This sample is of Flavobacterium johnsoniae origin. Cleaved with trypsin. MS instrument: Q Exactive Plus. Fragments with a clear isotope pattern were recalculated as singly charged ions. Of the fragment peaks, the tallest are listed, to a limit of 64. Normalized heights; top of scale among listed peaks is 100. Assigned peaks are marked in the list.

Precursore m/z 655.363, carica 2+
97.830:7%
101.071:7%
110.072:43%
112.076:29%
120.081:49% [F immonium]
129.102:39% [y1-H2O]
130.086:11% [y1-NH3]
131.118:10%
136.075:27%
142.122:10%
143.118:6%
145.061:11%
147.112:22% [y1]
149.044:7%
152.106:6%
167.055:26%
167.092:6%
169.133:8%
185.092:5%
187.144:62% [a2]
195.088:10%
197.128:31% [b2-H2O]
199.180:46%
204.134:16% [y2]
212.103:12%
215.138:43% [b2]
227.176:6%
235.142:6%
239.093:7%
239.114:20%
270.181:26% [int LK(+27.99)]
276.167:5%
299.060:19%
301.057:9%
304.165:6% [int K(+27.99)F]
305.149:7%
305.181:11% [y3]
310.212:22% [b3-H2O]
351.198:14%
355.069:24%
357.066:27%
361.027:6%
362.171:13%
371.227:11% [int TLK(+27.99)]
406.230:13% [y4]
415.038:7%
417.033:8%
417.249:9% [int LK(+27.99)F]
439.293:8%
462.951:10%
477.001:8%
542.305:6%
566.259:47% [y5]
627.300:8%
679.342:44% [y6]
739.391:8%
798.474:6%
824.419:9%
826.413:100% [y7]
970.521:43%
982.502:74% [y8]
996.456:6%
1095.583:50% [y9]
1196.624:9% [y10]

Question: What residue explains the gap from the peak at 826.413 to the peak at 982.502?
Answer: Subtraction gives 156.089, which matches the residue mass of lysine (K) with formylation (156.090).

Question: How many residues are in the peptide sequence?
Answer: 11 residues in total.

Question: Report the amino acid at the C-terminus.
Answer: K = lysine.

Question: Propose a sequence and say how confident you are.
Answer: LTLK(+27.99)FIC(+57.02)TTGK
Assignment confidence: good
Other candidates: n/a

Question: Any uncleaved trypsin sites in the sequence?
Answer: Zero.

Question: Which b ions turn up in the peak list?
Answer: b2.

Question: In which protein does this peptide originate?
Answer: Green fluorescent protein (GFP, P42212, Aequorea victoria), residues 42 to 52.

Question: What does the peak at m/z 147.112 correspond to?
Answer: The peak at m/z 147.112 is the ion y1, which here means the last residue (K), charge 1+.